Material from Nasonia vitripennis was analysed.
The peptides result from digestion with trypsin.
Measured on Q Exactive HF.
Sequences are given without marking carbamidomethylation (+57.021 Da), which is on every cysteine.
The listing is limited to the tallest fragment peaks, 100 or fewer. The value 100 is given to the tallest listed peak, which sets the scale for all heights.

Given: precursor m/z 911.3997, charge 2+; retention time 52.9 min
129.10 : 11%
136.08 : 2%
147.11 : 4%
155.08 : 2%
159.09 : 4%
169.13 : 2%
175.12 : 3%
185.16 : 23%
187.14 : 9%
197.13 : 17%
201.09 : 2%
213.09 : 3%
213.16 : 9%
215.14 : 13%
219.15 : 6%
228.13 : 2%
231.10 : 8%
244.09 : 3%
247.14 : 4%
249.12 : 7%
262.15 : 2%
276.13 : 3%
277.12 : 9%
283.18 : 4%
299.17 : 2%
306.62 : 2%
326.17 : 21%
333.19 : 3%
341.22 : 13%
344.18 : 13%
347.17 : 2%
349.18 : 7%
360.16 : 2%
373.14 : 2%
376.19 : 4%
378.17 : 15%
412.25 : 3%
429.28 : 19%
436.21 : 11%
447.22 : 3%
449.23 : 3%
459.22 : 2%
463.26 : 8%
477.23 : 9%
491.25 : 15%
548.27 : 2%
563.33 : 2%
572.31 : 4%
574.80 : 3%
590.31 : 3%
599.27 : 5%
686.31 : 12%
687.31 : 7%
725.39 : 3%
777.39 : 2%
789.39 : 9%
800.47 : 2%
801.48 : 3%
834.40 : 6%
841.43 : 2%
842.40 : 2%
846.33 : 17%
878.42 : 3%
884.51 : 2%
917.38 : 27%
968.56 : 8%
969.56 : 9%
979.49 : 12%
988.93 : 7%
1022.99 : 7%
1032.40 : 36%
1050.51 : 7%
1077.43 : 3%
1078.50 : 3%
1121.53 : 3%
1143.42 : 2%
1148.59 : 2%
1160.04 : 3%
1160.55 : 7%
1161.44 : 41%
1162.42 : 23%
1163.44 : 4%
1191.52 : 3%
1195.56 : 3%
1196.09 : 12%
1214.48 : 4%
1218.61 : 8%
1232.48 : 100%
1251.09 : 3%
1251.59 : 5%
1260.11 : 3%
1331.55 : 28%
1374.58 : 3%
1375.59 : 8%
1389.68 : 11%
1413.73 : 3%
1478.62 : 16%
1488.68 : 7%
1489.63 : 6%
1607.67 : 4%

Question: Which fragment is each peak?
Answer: immonium Y 136.08, y1 175.12, a2 187.14, b2-H2O 197.13, int(AE) 201.09, int(TE-H2O) 213.09, b2 215.14, int(FV-CO) 219.15, int(TE) 231.10, int(FV) 247.14, int(EF-CO) 249.12, y2 262.15, int(EF) 277.12, b3-H2O 326.17, b3 344.18, y3 349.18, int(EFV) 376.19, int(TEF) 378.17, y4 436.21, int(EFVA) 447.22, a4 463.26, int(TEFV) 477.23, b4 491.25, b5-H2O 572.31, b5 590.31, y5 599.27, y6 686.31, y7 846.33, y8 917.38, y9 1032.40, y10-H2O 1143.42, y10 1161.44, y11-H2O 1214.48, y11 1232.48, y12 1331.55, y13 1478.62, y14 1607.67

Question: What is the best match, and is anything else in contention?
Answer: LTEFVAEDACSYSSSR 0.99

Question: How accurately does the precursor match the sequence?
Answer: m/z (calc) = 911.4016; error = -2.1 ppm.

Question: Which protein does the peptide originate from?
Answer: Ubiquitin carboxyl-terminal hydrolase 47 (A0A7M7QBM2), residues 1014 to 1029.